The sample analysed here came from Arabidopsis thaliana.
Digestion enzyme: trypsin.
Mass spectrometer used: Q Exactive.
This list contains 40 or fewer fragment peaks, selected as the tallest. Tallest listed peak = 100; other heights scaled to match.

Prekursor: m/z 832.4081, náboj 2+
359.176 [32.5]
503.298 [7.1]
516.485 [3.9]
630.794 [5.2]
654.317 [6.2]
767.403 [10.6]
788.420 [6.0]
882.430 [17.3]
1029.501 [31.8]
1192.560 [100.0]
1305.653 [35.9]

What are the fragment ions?
359.18: b3, 654.32: y5, 767.40: y6, 882.43: y7, 1029.50: y8, 1192.56: y9, 1305.65: y10

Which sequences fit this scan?
* MNLIYFDLYQSTR, 90%

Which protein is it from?
Glycerate dehydrogenase HPR, peroxisomal (HPR, Q9C9W5), residues 190 to 202 (not unique: other genes encoding it, 2).